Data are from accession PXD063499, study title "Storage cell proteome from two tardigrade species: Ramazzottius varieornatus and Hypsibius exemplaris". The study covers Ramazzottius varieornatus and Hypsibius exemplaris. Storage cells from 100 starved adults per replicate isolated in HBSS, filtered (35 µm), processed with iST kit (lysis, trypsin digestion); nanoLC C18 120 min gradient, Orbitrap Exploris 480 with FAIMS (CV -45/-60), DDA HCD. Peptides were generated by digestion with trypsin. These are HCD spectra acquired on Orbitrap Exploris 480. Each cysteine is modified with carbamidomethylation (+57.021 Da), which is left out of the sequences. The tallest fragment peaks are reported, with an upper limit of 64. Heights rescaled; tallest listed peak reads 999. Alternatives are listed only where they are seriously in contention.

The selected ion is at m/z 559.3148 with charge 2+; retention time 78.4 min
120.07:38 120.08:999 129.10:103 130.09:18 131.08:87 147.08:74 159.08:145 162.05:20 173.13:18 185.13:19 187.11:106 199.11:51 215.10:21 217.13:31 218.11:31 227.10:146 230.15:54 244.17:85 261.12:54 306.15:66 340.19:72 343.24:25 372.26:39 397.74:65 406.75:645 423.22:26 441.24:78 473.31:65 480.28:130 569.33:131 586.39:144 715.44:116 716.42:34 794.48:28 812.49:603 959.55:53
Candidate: SAFPEITKPK (firm, 99%)
Elemental formula: C52H84N12O15
Calculated monoisotopic mass: 1116.6179 Da
Intensity explained: 89%
Cleavages seen: 7 of 9
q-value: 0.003
From protein: Vitellogenin (RvY_01073-1, A0A1D1UL42)
Location: 37-46
Species: Ramazzottius varieornatus
Peaks accounted for:
120.07 38 none
120.08 999 F immonium
129.10 103 y(1)-H2O
130.09 18 y(1)-NH3
131.08 87 a(2)
147.08 74 none
159.08 145 b(2)
162.05 20 none
173.13 18 none
185.13 19 none
187.11 106 none
199.11 51 internal PE-CO
215.10 21 none
217.13 31 none
218.11 31 none
227.10 146 internal PE
230.15 54 internal TK
244.17 85 y(2)
261.12 54 none
306.15 66 b(3)
340.19 72 internal PEI
343.24 25 internal ITK
372.26 39 y(3)
397.74 65 y(7)-H2O²⁺
406.75 645 y(7)²⁺
423.22 26 none
441.24 78 internal PEIT
473.31 65 y(4)
480.28 130 y(8)²⁺
569.33 131 internal PEITK
586.39 144 y(5)
715.44 116 y(6)
716.42 34 none
794.48 28 y(7)-H2O
812.49 603 y(7)
959.55 53 y(8)